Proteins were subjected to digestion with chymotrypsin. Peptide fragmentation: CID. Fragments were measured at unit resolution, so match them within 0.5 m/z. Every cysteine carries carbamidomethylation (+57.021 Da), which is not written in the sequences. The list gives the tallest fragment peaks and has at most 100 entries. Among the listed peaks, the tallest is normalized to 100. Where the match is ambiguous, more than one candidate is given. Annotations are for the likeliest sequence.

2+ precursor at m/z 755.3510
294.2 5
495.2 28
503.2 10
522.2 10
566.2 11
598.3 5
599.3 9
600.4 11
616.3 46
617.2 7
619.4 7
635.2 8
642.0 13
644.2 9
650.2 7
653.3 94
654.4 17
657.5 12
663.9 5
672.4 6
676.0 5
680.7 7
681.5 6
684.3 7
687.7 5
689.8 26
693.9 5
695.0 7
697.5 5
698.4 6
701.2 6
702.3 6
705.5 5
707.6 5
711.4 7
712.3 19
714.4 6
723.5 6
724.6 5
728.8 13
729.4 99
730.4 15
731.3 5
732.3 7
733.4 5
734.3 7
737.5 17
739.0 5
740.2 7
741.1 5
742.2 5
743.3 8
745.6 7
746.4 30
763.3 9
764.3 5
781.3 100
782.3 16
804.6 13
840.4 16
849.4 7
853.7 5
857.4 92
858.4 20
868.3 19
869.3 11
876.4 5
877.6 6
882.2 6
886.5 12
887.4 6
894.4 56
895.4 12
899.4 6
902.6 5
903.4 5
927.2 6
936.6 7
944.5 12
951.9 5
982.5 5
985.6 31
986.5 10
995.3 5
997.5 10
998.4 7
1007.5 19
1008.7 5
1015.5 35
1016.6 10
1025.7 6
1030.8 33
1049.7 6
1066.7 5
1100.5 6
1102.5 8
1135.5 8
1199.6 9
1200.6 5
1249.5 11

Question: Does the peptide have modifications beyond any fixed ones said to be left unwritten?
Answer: Yes (oxidation on M11).

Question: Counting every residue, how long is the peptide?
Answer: Peptide length = 13 residues.

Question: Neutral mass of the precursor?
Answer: The calculation (m/z − 1.00728) × 2 returns 1508.687 Da.

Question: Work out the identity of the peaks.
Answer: y4 = 495.2, y5 +A = 566.2, y6 +S = 653.3, y7 +Q = 781.3, y8 +L = 894.4, y9 +L = 1007.5, y10 +Q = 1135.5, b4 = 503.2, b5 +L = 616.3, b6 +L = 729.4, b7 +Q = 857.4, b8 +S = 944.5, b9 +A = 1015.5, b10 +S = 1102.5, b11 +M[+15.9949] = 1249.5, y7-H2O = 763.3, y8-H2O = 876.4, b5-H2O = 598.3, b5-NH3 = 599.3, b6-H2O = 711.4, b6-NH3 = 712.3, b7-NH3 = 840.4, b9-H2O = 997.5, prec-H2O++ = 746.4, b5 isotope = 617.2, y6 isotope = 654.4, b6 isotope = 730.4, y7 isotope = 782.3, b7 isotope = 858.4, y8 isotope = 895.4, y9 isotope = 1008.7, b9 isotope = 1016.6

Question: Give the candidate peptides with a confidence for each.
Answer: NMEQLLQSASM[+15.9949]EL (confident)

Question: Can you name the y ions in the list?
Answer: y4, y5, y6, y7, y8, y9 and y10.

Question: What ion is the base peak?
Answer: The peak at m/z 781.3 is assigned to y7, which represents the last 7 residues (QSASMEL), charge 1+.

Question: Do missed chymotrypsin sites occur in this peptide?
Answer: Cleavage was missed after L5 and L6, for a total of 2.

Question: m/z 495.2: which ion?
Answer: Ion: y4. m/z: 495.2. Corresponds to the last 4 residues (SMEL), charge 1+.